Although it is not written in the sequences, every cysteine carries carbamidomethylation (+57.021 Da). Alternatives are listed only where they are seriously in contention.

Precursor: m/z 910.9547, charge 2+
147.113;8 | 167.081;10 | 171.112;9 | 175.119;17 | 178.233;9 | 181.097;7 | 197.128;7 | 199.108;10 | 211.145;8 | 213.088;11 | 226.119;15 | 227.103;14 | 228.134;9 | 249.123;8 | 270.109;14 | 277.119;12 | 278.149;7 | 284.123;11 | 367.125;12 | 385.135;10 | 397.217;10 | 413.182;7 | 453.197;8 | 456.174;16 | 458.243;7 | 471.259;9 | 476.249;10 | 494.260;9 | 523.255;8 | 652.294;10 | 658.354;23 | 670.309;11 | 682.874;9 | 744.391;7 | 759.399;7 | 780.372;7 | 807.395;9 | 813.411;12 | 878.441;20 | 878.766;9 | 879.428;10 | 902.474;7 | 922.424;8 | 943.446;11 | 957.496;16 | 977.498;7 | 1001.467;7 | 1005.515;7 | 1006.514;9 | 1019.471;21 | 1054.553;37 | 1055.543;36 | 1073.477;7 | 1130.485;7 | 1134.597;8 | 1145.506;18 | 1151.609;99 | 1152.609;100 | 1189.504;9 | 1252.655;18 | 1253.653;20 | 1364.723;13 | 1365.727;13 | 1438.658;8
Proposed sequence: DGPN(deam)ALTPPPTTPEWVK, 0.98
Modified residues: deamidation on N4
Intensity explained: 51%
Bonds covered: 10 of 16
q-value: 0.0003
Precursor neutral mass: 1819.895 Da
Identified fragments:
- 147.113: y1+
- 270.109: b3+
- 284.123: PN(deam)A internal
- 367.125: b4-H2O+
- 385.135: b4+
- 413.182: PEW internal
- 456.174: b5+
- 494.260: PPPTT internal
- 652.294: b7-H2O+
- 658.354: y5+
- 670.309: b7+
- 759.399: y6+
- 943.446: b10-H2O+
- 957.496: y8+
- 1054.553: y9+
- 1134.597: y10-NH3+
- 1151.609: y10+
- 1152.609: y10+ isotope
- 1252.655: y11+
- 1253.653: y11+ isotope
- 1365.727: y12+

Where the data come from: Organism of origin: Mus musculus. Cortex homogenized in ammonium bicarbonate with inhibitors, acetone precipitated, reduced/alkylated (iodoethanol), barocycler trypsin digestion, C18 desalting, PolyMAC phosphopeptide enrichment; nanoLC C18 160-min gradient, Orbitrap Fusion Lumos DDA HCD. Recorded for this sample: strain: C57; material: sensorimotor cortex homogenate; treatment: alpha-synuclein preformed fibrils; time: 3 months post-injection; extract: phosphopeptide enrichment (PolyMAC). The proteins had been digested by trypsin. MS instrument: Orbitrap Fusion Lumos | fragmentation: HCD.